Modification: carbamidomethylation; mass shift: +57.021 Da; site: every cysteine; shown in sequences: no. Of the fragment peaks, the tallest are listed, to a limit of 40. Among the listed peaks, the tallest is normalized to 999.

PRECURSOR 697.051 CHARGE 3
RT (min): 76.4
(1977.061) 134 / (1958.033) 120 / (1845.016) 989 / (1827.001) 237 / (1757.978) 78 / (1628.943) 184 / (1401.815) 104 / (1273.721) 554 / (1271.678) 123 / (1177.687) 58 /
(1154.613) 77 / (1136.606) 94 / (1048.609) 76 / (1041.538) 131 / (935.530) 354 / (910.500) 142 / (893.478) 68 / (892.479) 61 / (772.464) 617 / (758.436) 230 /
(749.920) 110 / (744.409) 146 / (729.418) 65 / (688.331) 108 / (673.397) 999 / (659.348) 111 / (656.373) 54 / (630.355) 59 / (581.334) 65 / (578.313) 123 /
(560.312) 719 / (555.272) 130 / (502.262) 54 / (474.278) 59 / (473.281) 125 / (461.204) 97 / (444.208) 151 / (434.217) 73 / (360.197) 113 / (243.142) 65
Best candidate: LMSEVKKPGSPYVLSLANR
Probability correct: 98%
Close rivals: -
Modified residues: none
Elemental formula: C93H157N25O27S
Intensity explained: 64%
Bonds covered: 9 of 18
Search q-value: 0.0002
Precursor neutral mass: 2088.131 Da
Assignments: y3 at 360.197, y4 at 473.281, y5 at 560.312, y6 at 673.397, y7 at 772.464, y8 at 935.530, y15 at 1628.943, y16 at 1757.978, y17 at 1845.016, b4 at 461.204, b11 at 1154.613, b12(2+) at 659.348, y6-17 at 656.373, y17-18 at 1827.001, y18-18 at 1958.033, b11-18 at 1136.606, b17-17(2+) at 892.479

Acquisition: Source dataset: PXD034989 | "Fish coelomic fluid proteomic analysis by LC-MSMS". The sample was digested using trypsin. The experiment used timsTOF Pro as its mass spectrometer.